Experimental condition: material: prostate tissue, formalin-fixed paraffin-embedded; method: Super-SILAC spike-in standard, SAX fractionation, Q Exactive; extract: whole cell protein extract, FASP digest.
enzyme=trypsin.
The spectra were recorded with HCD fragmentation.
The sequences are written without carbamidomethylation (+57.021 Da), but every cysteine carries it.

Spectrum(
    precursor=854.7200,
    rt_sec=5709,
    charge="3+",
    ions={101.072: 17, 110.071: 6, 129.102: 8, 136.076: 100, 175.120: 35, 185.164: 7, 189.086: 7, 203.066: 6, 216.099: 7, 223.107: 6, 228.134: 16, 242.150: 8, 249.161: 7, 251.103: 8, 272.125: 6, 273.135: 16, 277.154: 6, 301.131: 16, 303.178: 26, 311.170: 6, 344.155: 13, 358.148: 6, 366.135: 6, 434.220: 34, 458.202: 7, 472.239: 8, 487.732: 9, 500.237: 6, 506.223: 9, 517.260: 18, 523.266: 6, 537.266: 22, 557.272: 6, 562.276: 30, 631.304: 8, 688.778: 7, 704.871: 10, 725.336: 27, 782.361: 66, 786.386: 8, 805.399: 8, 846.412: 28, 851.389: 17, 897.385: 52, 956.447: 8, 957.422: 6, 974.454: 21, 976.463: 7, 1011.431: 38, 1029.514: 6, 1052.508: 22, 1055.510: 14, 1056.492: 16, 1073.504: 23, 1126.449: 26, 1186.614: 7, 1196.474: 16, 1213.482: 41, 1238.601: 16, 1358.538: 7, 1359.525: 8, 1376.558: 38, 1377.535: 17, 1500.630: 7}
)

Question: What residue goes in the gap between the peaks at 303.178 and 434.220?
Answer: The gap comes to 131.042. The residue that fits is methionine (M), residue mass 131.040.

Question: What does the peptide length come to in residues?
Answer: Peptide length = 22 residues.

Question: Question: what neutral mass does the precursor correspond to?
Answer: 2561.138 Da [(m/z − 1.00728) × 3].

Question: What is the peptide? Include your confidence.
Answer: TSTNLNSQQVIYSDNN[+0.9840]GYQMQR
Match confidence: firm, 99%

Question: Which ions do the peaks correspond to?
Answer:
y1: 175.120
y2: 303.178
y3: 434.220
y4: 562.276
y5: 725.336
y6: 782.361
y7: 897.385
y8: 1011.431
y8²⁺: 506.223
y9: 1126.449
y10: 1213.482
y11: 1376.558
y11²⁺: 688.778
b2: 189.086
b5: 517.260
b6: 631.304
b9: 974.454
b10: 1073.504
b11: 1186.614
y10-NH3: 1196.474
y11-H2O: 1358.538
y11-NH3: 1359.525
b3-H2O: 272.125
b5-NH3: 500.237
b9-H2O: 956.447
b9-NH3: 957.422
b10-H2O: 1055.510
b10-NH3: 1056.492
SD internal: 203.066
TN internal: 216.099
YS-CO internal: 223.107
NL internal: 228.134
IY-CO internal: 249.161
YS internal: 251.103
IY internal: 277.154
SQQ internal: 344.155
NSQQ internal: 458.202
imm. Q: 101.072
imm. Y: 136.076

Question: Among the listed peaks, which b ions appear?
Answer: b2, b5, b6, b9, b10 and b11.

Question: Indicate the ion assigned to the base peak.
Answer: The peak at m/z 136.076 is imm. Y: the immonium ion of tyrosine.

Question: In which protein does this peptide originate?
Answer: Epididymis-specific alpha-mannosidase (MAN2B2, Q9Y2E5), residues 719 to 740.